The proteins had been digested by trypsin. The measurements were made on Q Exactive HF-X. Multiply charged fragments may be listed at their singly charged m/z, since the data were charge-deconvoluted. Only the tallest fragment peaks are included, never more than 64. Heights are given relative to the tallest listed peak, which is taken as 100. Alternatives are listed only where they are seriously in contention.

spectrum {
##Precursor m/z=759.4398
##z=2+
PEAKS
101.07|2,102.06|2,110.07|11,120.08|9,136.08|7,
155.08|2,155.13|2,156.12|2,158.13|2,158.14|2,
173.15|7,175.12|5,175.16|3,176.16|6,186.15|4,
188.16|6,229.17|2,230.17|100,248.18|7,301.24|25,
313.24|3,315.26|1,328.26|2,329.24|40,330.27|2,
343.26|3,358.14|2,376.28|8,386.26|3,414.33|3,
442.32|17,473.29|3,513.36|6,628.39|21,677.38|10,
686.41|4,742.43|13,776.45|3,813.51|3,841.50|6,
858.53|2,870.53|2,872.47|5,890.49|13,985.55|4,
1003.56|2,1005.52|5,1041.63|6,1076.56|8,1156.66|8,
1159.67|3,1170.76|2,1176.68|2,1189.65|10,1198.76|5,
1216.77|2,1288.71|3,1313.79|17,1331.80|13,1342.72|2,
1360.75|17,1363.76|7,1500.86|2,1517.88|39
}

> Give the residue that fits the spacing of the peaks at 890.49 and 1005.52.
Observed 115.03, residue mass 115.03, matched to aspartate (D).

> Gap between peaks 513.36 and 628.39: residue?
The spacing comes out at 115.03. That corresponds to aspartate (D), residue mass 115.03.

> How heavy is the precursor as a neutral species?
By the relation M = (m/z − 1.00728) × 2, M is 1516.865 Da.

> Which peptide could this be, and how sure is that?
[TMT6plex]-VIADNVK[TMT6plex]DW (prob. 99%)

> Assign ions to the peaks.
whole tag 230.17 | a1+ 301.24 | b1+ 329.24 | a2+ 414.33 | b2+ 442.32 | b3+ 513.36 | b4+ 628.39 | y3+ 677.38 | internal DNVK[TMT6plex] 686.41 | b5+ 742.43 | y4+ 776.45 | a6+ 813.51 | b6+ 841.50 | y5+ 890.49 | y6+ 1005.52 | y7+ 1076.56 | a7+ 1170.76 | y8+ 1189.65 | b7+ 1198.76 | b8+ 1313.79 | precursor+ 1517.88

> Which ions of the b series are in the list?
b1, b2, b3, b4, b5, b6, b7 and b8.

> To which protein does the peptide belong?
Triosephosphate isomerase (TPI1, P60174), residues 150 to 158.